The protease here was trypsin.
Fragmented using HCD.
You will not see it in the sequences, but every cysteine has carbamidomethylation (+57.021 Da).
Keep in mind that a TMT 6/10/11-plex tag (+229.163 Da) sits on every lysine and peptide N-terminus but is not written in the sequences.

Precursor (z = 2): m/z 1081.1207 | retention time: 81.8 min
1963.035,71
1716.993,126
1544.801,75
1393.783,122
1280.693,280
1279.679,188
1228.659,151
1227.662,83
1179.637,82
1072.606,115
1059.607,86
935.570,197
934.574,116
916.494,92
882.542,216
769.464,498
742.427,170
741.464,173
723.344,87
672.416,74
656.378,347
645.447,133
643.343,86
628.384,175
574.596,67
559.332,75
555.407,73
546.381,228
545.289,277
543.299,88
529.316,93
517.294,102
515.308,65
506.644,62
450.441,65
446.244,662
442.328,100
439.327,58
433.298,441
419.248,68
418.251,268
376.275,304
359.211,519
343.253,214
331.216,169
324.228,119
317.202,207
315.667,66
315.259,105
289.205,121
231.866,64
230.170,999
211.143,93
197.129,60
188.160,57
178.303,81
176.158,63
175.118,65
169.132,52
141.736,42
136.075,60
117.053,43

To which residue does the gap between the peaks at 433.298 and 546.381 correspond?
The gap amounts to 113.083; the matching residue is leucine or isoleucine (L/I) at residue mass 113.084.

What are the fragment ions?
376.275 -> y1 +K | 433.298 -> y2 +G | 546.381 -> y3 +L | 645.447 -> y4 +V | 934.574 -> y7 +STT | 1279.679 -> y10 +TED | 317.202 -> b1 +S | 446.244 -> b2 +E | 543.299 -> b3 +P | 656.378 -> b4 +L | 769.464 -> b5 +L | 882.542 -> b6 +I | 1227.662 -> b9 +TED | 289.205 -> a1 | 418.251 -> a2 | 515.308 -> a3 | 628.384 -> a4 | 741.464 -> a5 | 1072.606 -> p-NH3++ | 211.143 -> PL internal | 324.228 -> PLL internal | 230.170 -> cleaved tag | 1280.693 -> y10 M+1

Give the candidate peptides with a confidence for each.
SEPLLITEDSTTVLGK
Estimated confidence: 99%
Lower-ranked matches: none close

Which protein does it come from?
Protocadherin gamma A11 (Pcdhga11, Q91XY8, Mus musculus), residues 787 to 802.